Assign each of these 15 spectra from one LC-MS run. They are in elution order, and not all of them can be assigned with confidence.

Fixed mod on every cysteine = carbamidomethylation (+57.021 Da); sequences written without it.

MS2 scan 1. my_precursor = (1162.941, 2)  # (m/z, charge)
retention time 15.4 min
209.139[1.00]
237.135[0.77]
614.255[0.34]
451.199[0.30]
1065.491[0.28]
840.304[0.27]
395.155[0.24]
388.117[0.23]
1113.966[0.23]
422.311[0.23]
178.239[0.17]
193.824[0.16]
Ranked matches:
#1 HVTSNASDSES[+79.9663]SYHEYGCSK [very weak, 10%]
#2 HVTSNASDSESS[+79.9663]YHEYGCSK [very weak, 10%]
#3 HVTSNAS[+79.9663]DSESSYHEYGCSK [very weak, 10%]
#4 HVTS[+79.9663]NASDSESSYHEYGCSK [very weak, 10%]
#5 another sequence or form [weak, 60%]
Positional isomers that this scan does not fully resolve.
Identified fragments for the leading candidate:
y(4) 451.199
y(5) 614.255
b(2) 237.135
a(2) 209.139
parent-H3PO4²⁺ 1113.966

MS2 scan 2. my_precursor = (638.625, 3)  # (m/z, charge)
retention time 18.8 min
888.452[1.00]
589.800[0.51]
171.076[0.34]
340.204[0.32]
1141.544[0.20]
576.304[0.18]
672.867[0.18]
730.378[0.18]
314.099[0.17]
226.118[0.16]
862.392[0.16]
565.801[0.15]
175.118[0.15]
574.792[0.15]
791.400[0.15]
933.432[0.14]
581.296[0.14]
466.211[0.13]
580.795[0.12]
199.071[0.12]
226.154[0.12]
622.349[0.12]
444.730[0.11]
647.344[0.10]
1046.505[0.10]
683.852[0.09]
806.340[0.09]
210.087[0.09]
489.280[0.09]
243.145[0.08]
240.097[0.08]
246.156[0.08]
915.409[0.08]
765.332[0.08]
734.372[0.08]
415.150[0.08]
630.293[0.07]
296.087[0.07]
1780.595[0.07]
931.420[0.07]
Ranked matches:
#1 AS[+79.9663]SEDTLNKPGSASSGVAR [weak, 55%]
#2 ASS[+79.9663]EDTLNKPGSASSGVAR [weak, 40%]
Positional isomers that this scan does not fully resolve.
Identified fragments for the leading candidate:
y(1) 175.118
y(2) 246.156
y(5) 489.280
y(6) 576.304
y(7) 647.344
y(8) 734.372
y(9) 791.400
y(10) 888.452
y(10)²⁺ 444.730
y(12)²⁺ 565.801
y(13)²⁺ 622.349
y(14)²⁺ 672.867
y(15)²⁺ 730.378
internal KP 226.154
internal NK 243.145

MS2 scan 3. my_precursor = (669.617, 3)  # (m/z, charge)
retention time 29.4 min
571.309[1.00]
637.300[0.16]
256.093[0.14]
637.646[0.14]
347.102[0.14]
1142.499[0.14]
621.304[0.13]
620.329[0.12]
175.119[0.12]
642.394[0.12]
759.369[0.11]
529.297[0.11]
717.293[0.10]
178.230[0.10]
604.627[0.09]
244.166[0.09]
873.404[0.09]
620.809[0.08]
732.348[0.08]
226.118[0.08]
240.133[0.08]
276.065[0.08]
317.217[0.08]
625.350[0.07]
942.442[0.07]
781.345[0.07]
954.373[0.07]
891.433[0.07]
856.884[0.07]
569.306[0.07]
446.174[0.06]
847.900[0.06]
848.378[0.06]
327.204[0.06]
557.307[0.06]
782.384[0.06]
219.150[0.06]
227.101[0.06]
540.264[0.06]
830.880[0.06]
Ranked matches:
#1 DCAVKPCHS[+79.9663]DEVPDGIK [strong, 90%]
Modified residues: phosphorylation on S9
Molecular formula: C79H128N23O32PS2
Backbone bonds with an ion: 6 of 16
Identified fragments:
y(3) 317.217
y(5) 529.297
y(12)²⁺ 717.293
y(13)²⁺ 781.345
y(14)²⁺ 830.880
b(2) 276.065
b(3) 347.102
b(4) 446.174
y(13)-H3PO4²⁺ 732.348

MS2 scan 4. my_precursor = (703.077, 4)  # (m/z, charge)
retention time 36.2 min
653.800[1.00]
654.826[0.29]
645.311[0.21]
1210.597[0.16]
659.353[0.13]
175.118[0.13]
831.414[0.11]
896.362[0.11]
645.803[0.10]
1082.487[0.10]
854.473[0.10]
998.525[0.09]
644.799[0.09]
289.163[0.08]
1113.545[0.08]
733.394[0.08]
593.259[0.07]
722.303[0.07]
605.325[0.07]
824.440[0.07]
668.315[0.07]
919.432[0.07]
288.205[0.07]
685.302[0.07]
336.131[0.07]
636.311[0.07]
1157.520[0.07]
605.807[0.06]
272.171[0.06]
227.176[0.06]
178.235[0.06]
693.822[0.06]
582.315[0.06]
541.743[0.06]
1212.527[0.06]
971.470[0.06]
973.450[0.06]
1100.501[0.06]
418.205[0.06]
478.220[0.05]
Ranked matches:
#1 EKLETTQRPGPEVLS[+79.9663]PASSEDSESR [strong, 85%]
#2 another sequence or form [very weak, 15%]
Modified residues: phosphorylation on S15
Molecular formula: C112H186N33O49P
Backbone bonds with an ion: 6 of 24
Identified fragments:
y(1) 175.118
y(4) 478.220
y(5) 593.259
y(6) 722.303
y(8) 896.362
b(13)²⁺ 733.394
b(15)-H3PO4²⁺ 824.440
b(20)-NH3²⁺ 1100.501
b(21)-H2O²⁺ 1157.520

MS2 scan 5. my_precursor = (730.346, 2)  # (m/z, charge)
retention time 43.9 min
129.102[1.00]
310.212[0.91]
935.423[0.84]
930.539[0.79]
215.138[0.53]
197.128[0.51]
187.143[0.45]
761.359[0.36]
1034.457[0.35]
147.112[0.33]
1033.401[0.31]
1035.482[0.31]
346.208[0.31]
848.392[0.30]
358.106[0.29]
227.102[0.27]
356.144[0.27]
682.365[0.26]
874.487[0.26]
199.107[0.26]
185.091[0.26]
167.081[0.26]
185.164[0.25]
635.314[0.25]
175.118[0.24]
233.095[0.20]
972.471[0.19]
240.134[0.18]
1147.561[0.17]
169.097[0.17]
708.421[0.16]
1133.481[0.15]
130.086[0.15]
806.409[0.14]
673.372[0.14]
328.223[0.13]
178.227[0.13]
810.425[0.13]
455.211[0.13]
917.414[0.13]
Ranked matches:
#1 ITLVSSGS[+79.9663]GTMGAAK [moderate, 80%]
#2 ITLVSS[+79.9663]GSGTMGAAK [very weak, 10%]
Positional isomers that this scan does not fully resolve.
Identified fragments for the leading candidate:
y(1) 147.112
y(4) 346.208
y(7) 635.314
y(11) 1033.401
b(2) 215.138
b(3) 328.223
y(1)-H2O 129.102
y(1)-NH3 130.086
y(9)-H3PO4 761.359
y(10)-H3PO4 848.392
y(11)-H3PO4 935.423
b(2)-H2O 197.128
b(3)-H2O 310.212
a(2) 187.143
internal TM 233.095

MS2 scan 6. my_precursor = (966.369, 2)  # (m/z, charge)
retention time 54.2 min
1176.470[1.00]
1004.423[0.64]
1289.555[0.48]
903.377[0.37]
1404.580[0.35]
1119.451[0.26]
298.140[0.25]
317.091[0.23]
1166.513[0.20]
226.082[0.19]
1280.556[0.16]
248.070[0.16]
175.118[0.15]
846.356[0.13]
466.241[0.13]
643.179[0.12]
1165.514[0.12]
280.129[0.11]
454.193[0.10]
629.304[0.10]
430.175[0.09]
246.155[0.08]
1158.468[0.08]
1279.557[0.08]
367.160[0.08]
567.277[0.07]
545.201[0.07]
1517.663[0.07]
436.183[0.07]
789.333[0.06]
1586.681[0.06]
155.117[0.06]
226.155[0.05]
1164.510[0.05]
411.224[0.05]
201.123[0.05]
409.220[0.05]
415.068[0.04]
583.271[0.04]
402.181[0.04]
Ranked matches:
#1 SCS[+79.9663]LDLGDTGGCYGYAR [very strong, 99%]
Modified residues: phosphorylation on S3
Molecular formula: C75H115N22O32PS2
Backbone bonds with an ion: 15 of 16
Identified fragments:
y(1) 175.118
y(2) 246.155
y(3) 409.220
y(4) 466.241
y(5) 629.304
y(6) 789.333
y(7) 846.356
y(8) 903.377
y(9) 1004.423
y(10) 1119.451
y(11) 1176.470
y(12) 1289.555
y(13) 1404.580
y(14) 1517.663
b(2) 248.070
b(3) 415.068
b(5) 643.179
y(11)-H2O 1158.468
y(15)-H3PO4 1586.681
b(3)-H3PO4 317.091
b(4)-H3PO4 430.175
b(5)-H3PO4 545.201

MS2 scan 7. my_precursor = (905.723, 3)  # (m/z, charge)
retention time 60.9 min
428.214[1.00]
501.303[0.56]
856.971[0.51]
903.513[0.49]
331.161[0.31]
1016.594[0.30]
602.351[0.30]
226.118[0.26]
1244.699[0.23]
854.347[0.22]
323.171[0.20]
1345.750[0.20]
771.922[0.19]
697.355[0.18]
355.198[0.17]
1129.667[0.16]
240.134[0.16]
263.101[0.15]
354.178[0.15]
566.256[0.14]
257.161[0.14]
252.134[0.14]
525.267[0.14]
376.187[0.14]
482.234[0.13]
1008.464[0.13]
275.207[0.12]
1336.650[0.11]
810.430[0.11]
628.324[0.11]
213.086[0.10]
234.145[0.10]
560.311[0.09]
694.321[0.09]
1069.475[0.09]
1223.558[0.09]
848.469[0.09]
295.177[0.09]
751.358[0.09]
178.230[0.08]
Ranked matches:
#1 VDLAGS[+79.9663]PEQEASGLPDPQQQCPPGAS [strong, 85%]
#2 another sequence or form [very weak, 15%]
Modified residues: phosphorylation on S6
Molecular formula: C109H172N31O46PS
Backbone bonds with an ion: 3 of 25
Identified fragments:
y(4) 331.161
y(5) 428.214
y(10) 1069.475
b(6)-H3PO4 525.267
b(8)-H3PO4 751.358
b(10)-H3PO4 1008.464
b(13)-H3PO4 1223.558
b(14)-H3PO4 1336.650
internal PGA 226.118
internal PPG 252.134
internal PPGA 323.171
internal PQQ 354.178
internal SGLP 355.198
internal PQQQ 482.234
internal PDPQQ 566.256

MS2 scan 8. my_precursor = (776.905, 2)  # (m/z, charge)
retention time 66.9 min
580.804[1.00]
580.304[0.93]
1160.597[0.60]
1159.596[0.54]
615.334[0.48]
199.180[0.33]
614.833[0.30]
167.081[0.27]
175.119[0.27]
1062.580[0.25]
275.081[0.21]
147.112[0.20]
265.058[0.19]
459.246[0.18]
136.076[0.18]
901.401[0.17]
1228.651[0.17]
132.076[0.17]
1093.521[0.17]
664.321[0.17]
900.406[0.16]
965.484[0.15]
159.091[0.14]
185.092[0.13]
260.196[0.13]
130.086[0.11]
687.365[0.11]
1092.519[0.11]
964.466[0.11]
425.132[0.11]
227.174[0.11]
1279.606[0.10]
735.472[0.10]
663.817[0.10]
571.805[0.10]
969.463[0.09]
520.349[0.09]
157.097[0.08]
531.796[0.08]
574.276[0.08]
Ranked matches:
#1 IIPS[+79.9663]PDDSKFLLK [very strong, 99%]
Modified residues: phosphorylation on S4
Molecular formula: C69H114N15O23P
Backbone bonds with an ion: 6 of 12
Identified fragments:
y(1) 147.112
y(2) 260.196
y(4) 520.349
y(6) 735.472
y(9) 1062.580
y(9)²⁺ 531.796
y(11)²⁺ 663.817
b(2) 227.174
y(1)-NH3 130.086
y(11)-H3PO4 1228.651
y(11)-H3PO4²⁺ 614.833
a(2) 199.180
Looks chimeric with: NCWQNYLDFHR (2+, m/z 776.84): y(1) 175.119, b(2) 275.081, y(3) 459.246, y(4) 574.276, y(7) 964.466, y(8) 1092.519

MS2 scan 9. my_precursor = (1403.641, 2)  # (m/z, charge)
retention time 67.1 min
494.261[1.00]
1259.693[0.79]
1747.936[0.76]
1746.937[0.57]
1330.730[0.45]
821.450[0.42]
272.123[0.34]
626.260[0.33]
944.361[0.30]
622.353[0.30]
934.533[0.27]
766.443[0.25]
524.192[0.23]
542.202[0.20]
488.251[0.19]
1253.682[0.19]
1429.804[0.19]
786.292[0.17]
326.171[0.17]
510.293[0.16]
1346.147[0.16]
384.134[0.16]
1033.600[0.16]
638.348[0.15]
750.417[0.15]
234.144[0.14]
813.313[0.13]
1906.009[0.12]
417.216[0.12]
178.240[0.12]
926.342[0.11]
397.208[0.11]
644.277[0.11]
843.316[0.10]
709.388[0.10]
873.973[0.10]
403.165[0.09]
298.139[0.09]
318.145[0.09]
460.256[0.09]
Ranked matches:
#1 GDVMSTACGT[+79.9663]PGYVAPEVLAQKPYSK [weak, 55%]
#2 GDVMS[+79.9663]TACGTPGYVAPEVLAQKPYSK [very weak, 25%]
#3 GDVMST[+79.9663]ACGTPGYVAPEVLAQKPYSK [very weak, 15%]
Positional isomers that this scan does not fully resolve.
Identified fragments for the leading candidate:
y(2) 234.144
y(3) 397.208
y(4) 494.261
y(5) 622.353
y(6) 750.417
y(7) 821.450
y(8) 934.533
y(9) 1033.600
y(11) 1259.693
y(12) 1330.730
y(13) 1429.804
y(16) 1746.937
y(16)²⁺ 873.973
b(3) 272.123
b(4) 403.165
b(7)-H2O 644.277
internal APE 298.139
internal VMS 318.145
internal PEV 326.171
internal PGYVA 488.251
internal PEVLA 510.293
internal PEVLAQ 638.348
y(16) 13C 1747.936

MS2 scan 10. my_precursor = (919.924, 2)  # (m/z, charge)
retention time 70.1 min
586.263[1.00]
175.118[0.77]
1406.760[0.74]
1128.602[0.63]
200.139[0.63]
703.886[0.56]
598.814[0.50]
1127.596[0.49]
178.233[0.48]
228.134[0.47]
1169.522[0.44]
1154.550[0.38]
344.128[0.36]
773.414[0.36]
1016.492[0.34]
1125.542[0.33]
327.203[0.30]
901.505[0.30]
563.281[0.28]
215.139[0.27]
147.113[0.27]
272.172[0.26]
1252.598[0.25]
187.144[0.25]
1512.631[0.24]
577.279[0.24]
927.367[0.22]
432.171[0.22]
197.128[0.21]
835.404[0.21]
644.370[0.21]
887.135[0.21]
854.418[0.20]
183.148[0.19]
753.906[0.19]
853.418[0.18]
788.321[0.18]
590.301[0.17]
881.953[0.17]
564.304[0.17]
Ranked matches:
#1 NLVPMDPNGLSDPY[+79.9663]VK [strong, 90%]
Modified residues: phosphorylation on Y14
Molecular formula: C78H124N19O28PS
Backbone bonds with an ion: 6 of 15
Identified fragments:
y(1) 147.113
y(4) 586.263
y(6) 788.321
y(10) 1169.522
y(13) 1512.631
b(2) 228.134
b(3) 327.203
a(2) 200.139
internal PMD 344.128

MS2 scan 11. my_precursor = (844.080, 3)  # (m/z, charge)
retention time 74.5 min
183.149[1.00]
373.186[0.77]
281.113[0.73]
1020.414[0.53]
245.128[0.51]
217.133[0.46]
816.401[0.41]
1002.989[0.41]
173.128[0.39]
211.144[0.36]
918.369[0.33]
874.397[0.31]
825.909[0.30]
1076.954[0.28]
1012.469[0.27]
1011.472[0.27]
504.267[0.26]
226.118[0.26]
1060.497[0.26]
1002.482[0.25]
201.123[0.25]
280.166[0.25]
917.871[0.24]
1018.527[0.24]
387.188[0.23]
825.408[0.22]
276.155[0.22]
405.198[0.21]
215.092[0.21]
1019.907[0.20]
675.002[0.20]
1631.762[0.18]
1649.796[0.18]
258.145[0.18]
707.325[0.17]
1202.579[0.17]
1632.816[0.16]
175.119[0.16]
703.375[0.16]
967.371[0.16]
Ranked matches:
#1 VTPLPFQPQASSHET[+79.9663]LNVVEEK [strong, 85%]
#2 another sequence or form [very weak, 15%]
Modified residues: phosphorylation on T15
Molecular formula: C109H173N28O39P
Backbone bonds with an ion: 7 of 21
Identified fragments:
y(2) 276.155
y(3) 405.198
y(4) 504.267
y(8) 1011.472
y(15)²⁺ 874.397
y(18)²⁺ 1060.497
b(2) 201.123
y(2)-H2O 258.145
y(3)-H2O 387.188
y(15)-H3PO4 1649.796
y(15)-H3PO4²⁺ 825.408
b(3)-H2O 280.166
a(2) 173.128
internal PFQ 373.186
y(15)-H3PO4²⁺ 13C 825.909
y(8) 13C 1012.469

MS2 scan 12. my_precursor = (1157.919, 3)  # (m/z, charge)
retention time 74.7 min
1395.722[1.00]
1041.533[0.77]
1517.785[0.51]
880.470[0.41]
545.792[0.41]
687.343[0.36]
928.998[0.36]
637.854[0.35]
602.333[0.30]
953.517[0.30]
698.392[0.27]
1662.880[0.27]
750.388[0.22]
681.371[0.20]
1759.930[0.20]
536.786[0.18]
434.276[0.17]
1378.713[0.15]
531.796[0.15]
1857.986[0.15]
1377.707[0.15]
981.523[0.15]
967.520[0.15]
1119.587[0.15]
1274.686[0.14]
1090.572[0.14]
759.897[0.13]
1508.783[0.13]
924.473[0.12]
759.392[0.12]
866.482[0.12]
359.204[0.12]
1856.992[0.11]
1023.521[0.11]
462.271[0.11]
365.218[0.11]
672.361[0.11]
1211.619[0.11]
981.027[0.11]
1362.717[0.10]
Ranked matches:
#1 RLNNLSPASHLASSS[+79.9663]PPPGLPSGLPSGLPSGSPSR [weak, 45%]
#2 RLNNLSPASHLAS[+79.9663]SSPPPGLPSGLPSGLPSGSPSR [weak, 40%]
#3 RLNNLSPASHLASS[+79.9663]SPPPGLPSGLPSGLPSGSPSR [very weak, 5%]
Positional isomers that this scan does not fully resolve.
Identified fragments for the leading candidate:
y(3) 359.204
y(7) 687.343
y(11) 1041.533
y(15) 1395.722
y(18) 1662.880
y(19) 1759.930
y(19)²⁺ 880.470
y(20) 1856.992
y(20)²⁺ 928.998
b(6) 698.392
b(8) 866.482
b(9) 953.517
b(10) 1090.572
b(10)²⁺ 545.792
b(11)²⁺ 602.333
b(12) 1274.686
b(12)²⁺ 637.854
b(13)²⁺ 681.371
y(11)-H2O 1023.521
y(15)-H2O 1377.707
b(10)-H2O²⁺ 536.786
b(13)-H2O²⁺ 672.361
b(15)-H3PO4 1517.785
b(15)-H3PO4²⁺ 759.392
internal PPGL 365.218
internal PPPGL 462.271
b(15)-H3PO4²⁺ 13C 759.897
y(15)-H2O 13C 1378.713
y(20) 13C 1857.986

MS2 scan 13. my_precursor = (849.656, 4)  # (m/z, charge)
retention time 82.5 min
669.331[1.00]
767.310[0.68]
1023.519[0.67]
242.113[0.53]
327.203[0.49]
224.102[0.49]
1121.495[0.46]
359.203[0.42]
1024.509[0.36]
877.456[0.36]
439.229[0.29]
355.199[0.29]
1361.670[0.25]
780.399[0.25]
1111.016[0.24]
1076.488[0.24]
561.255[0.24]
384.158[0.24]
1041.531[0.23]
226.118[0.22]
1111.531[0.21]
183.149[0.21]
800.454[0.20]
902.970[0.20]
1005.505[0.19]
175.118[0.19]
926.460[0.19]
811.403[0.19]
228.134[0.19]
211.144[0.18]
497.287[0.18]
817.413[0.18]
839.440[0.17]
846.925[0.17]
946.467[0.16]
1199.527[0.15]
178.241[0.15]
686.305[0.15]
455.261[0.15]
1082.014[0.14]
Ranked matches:
#1 LNNLS[+79.9663]PASHLASSSPPPGLPSGLPSGLPSGS[+79.9663]PSR [very weak, 30%]
#2 LNNLSPASHLASSS[+79.9663]PPPGLPSGLPSGLPSGS[+79.9663]PSR [very weak, 15%]
#3 LNNLSPAS[+79.9663]HLASSSPPPGLPSGLPSGLPSGS[+79.9663]PSR [very weak, 10%]
#4 LNNLSPASHLAS[+79.9663]SSPPPGLPSGLPSGLPSGS[+79.9663]PSR [very weak, 10%]
#5 another sequence or form [very weak, 35%]
Positional isomers that this scan does not fully resolve.
Identified fragments for the leading candidate:
y(1) 175.118
y(3) 359.203
y(7) 767.310
y(7)²⁺ 384.158
y(11) 1121.495
y(11)²⁺ 561.255
b(2) 228.134
b(4) 455.261
y(7)-H3PO4 669.331
y(9)-H3PO4 839.440
y(10)-H3PO4 926.460
y(11)-H3PO4 1023.519
b(14)-H3PO4 1361.670
internal LP-CO 183.149
internal LP 211.144
internal PSG-H2O 224.102
internal PSG 242.113
internal GLPS 355.199

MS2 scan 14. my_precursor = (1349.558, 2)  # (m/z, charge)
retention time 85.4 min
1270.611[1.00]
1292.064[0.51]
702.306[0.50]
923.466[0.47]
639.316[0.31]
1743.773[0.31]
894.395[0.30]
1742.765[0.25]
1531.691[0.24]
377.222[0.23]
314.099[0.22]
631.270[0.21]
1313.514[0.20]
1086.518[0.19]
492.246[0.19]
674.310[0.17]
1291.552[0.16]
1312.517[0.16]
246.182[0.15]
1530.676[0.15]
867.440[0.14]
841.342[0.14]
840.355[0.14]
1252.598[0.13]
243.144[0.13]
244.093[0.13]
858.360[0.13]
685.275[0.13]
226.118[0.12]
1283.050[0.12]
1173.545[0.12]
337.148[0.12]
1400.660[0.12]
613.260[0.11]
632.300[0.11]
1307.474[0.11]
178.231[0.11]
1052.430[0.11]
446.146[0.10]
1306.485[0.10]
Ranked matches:
#1 DSENKGASS[+79.9663]PDMEPSYGGGLFDMVK [strong, 85%]
#2 DSENKGAS[+79.9663]SPDMEPSYGGGLFDMVK [very weak, 15%]
Positional isomers that this scan does not fully resolve.
Modified residues: phosphorylation on S9
Molecular formula: C110H169N28O45PS2
Backbone bonds with an ion: 14 of 24
Identified fragments for the leading candidate:
y(2) 246.182
y(3) 377.222
y(4) 492.246
y(5) 639.316
y(9) 923.466
y(10) 1086.518
y(11) 1173.545
y(12) 1270.611
y(14) 1530.676
y(16) 1742.765
y(24)²⁺ 1292.064
b(4) 446.146
b(6) 631.270
b(7) 702.306
y(12)-H2O 1252.598
y(24)-H2O²⁺ 1283.050
b(3)-H2O 314.099
b(6)-H2O 613.260
b(7)-NH3 685.275
b(9)-H3PO4 858.360
a(7) 674.310
internal NK 243.144
internal EN 244.093
y(14) 13C 1531.691
y(16) 13C 1743.773

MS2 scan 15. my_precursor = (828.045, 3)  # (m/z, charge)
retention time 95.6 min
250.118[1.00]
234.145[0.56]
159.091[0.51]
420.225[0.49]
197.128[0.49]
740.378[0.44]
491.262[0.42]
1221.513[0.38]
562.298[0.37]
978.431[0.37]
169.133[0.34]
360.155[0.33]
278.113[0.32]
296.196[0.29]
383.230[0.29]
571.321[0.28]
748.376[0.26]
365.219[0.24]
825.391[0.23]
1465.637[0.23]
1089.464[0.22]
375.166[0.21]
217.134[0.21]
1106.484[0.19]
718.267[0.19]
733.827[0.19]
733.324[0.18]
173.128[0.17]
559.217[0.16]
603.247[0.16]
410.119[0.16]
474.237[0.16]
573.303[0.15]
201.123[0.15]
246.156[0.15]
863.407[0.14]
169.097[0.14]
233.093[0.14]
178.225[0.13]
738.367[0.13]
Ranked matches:
#1 NYPVVSIEDPFDQDDWAAWSK [very strong, 99%]
Modified residues: none
Molecular formula: C114H156N26O37
Backbone bonds with an ion: 14 of 20
Identified fragments:
y(2) 234.145
y(3) 420.225
y(4) 491.262
y(5) 562.298
y(6) 748.376
y(7) 863.407
y(8) 978.431
y(9) 1106.484
y(10) 1221.513
y(12) 1465.637
y(12)²⁺ 733.324
b(2) 278.113
b(3) 375.166
b(4) 474.237
b(5) 573.303
y(9)-NH3 1089.464
a(2) 250.118
internal PV-CO 169.133
internal SI-CO 173.128
internal PV 197.128
internal SI 201.123
internal PVV 296.196
internal DPF 360.155
internal PVVS 383.230
internal PFDQDD 718.267
immonium W 159.091
y(12)²⁺ 13C 733.827

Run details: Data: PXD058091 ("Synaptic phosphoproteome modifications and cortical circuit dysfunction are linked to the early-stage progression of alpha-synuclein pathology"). The sample originates from Mus musculus. Sample conditions: strain: C57; material: sensorimotor cortex homogenate; treatment: alpha-synuclein preformed fibrils; time: 3 months post-injection; extract: phosphopeptide enrichment (PolyMAC). The digest was prepared with trypsin. The peptide ions were fragmented by HCD; the mass spectrometer was Orbitrap Fusion Lumos.